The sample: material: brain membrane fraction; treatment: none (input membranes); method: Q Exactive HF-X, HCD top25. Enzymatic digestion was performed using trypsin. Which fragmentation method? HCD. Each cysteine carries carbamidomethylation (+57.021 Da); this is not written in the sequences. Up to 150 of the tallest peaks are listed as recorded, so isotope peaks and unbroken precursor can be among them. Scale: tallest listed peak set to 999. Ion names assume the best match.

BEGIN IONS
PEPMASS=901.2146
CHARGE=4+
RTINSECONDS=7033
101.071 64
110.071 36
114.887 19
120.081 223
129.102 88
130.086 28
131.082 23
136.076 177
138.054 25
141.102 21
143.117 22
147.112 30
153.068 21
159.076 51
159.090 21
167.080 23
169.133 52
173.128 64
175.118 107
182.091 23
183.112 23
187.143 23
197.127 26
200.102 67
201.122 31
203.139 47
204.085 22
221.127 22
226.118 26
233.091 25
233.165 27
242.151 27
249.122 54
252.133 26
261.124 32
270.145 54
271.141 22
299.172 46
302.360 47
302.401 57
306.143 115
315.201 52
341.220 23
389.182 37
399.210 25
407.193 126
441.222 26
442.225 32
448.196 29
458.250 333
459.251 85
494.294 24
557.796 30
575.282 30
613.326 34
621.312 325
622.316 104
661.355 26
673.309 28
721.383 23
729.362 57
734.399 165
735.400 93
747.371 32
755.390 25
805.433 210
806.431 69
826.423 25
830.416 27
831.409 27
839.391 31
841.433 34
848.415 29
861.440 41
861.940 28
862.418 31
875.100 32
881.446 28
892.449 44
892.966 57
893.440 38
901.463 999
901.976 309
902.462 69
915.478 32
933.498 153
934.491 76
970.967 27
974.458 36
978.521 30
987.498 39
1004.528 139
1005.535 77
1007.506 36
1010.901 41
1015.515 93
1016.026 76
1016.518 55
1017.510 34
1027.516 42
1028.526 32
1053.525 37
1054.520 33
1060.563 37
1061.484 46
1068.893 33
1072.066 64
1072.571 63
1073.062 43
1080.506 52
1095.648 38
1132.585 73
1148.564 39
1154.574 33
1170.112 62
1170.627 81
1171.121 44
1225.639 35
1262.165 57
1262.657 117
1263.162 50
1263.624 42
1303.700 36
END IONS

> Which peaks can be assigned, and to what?
m/z 175.118: y(1)
m/z 458.250: y(3)
m/z 621.312: y(4)
m/z 734.399: y(5)
m/z 805.433: y(6)
m/z 933.498: y(7)
m/z 1004.528: y(8)
m/z 1132.585: y(9)
m/z 1015.515: y(18)^2
m/z 1072.066: y(19)^2
m/z 1170.112: y(21)^2
m/z 1262.165: y(23)^2
m/z 1148.564: y(33)^3
m/z 159.076: b(2)
m/z 306.143: b(3)
m/z 407.193: b(4)
m/z 575.282: b(6)
m/z 747.371: b(8)
m/z 848.415: b(9)
m/z 441.222: y(3)-17
m/z 987.498: y(8)-17
m/z 389.182: b(4)-18
m/z 729.362: b(8)-18
m/z 830.416: b(9)-18
m/z 974.458: b(11)-18
m/z 1061.484: b(12)-18
m/z 1027.516: b(22)-18^2
m/z 131.082: a(2)
m/z 169.133: int. PV-28
m/z 197.127: int. PV
m/z 200.102: int. QA
m/z 221.127: int. FT-28
m/z 242.151: int. LQ
m/z 249.122: int. FT
m/z 252.133: int. TPA-18
m/z 261.124: int. YP
m/z 270.145: int. TPA
m/z 271.141: int. AQA
m/z 299.172: int. LGQ
m/z 442.225: int. PATAT
m/z 494.294: int. PSPVL
m/z 101.071: Q immonium
m/z 120.081: F immonium
m/z 136.076: Y immonium
m/z 159.090: W immonium
m/z 459.251: y(3) isotope
m/z 622.316: y(4) isotope
m/z 735.400: y(5) isotope
m/z 806.431: y(6) isotope
m/z 831.409: b(9)-18 isotope
m/z 934.491: y(7) isotope
m/z 1005.535: y(8) isotope
m/z 1016.026: y(18)^2 isotope
m/z 1016.518: y(18)^2 2nd isotope
m/z 1072.571: y(19)^2 isotope
m/z 1073.062: y(19)^2 2nd isotope
m/z 1170.627: y(21)^2 isotope
m/z 1171.121: y(21)^2 2nd isotope
m/z 1262.657: y(23)^2 isotope
m/z 1263.162: y(23)^2 2nd isotope

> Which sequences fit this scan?
SAFTPATATGSSPSPVLGQGEKVEGLQAQALYPWR (0.99)

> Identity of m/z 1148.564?
m/z 1148.564 = y(33)^3; the last 33 residues (FTPATATGSSPSPVLGQGEKVEGLQAQALYPWR), charge 3+.

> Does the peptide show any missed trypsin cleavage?
It contains 1, located after K22.

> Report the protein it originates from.
Intersectin-1 (Itsn1, Q9Z0R4, Mus musculus), residues 884 to 918 (other genes whose proteins hold it: 1).

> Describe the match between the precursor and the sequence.
Calculated m/z 901.2126 implies an error of +2.2 ppm.